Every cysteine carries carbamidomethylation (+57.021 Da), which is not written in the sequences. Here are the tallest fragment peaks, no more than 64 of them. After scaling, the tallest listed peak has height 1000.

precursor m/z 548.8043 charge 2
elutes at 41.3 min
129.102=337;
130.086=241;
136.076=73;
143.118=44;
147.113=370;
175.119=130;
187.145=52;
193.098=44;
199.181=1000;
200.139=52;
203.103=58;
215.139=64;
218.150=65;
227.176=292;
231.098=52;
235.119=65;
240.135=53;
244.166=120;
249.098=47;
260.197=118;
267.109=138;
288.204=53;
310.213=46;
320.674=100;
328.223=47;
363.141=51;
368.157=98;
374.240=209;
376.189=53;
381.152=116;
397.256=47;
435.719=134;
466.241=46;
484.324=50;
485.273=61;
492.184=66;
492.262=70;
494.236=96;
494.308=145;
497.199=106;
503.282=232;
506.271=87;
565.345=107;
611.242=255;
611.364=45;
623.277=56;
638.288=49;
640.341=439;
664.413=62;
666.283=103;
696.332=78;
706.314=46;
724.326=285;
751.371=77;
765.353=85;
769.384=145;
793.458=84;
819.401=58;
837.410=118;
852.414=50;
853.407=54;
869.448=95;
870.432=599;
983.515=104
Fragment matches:
147.113,y1 +K
260.197,y2 +I
374.240,y3 +N
503.282,y4 +E
640.341,y5 +H
320.674,y5++
769.384,y6 +Q[Deamidated]
870.432,y7 +T
435.719,y7++
983.515,y8 +L
492.262,y8++
227.176,b2 +LL
328.223,b3 +T
837.410,b7
129.102,y1-H2O
130.086,y1-NH3
485.273,y4-H2O
751.371,y6-H2O
376.189,y6-H2O++
852.414,y7-H2O
853.407,y7-NH3
310.213,b3-H2O
819.401,b7-H2O
199.181,a2
187.145,int LT-CO
203.103,int TQ[Deamidated]-CO
215.139,int LT
231.098,int TQ[Deamidated]
267.109,int Q[Deamidated]H
363.141,int HEN-H2O
368.157,int TQ[Deamidated]H
381.152,int HEN
494.236,int HENI
497.199,int TQ[Deamidated]HE
Peptide matches: {"LLTQ[Deamidated]HENIK": "99%"}
Monoisotopic mass: 1095.5924 Da; Precursor error: +1.5 ppm; Share of listed intensity explained: 70%; Cleavages seen: 8 of 8; Protein match: Spectrin beta chain, non-erythrocytic 1 (SPTBN1, Q01082); Location: 1100-1108; Species: Homo sapiens

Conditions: Sample source (organism): Homo sapiens. The sample: clinical group: histologically normal; time: fetal; material: brain; extract: basic reversed-phase peptide fractionation; method: basic reversed-phase fractionation, LTQ Orbitrap Elite; fraction: 06. For digestion, trypsin was used. Method used for fragmentation: HCD.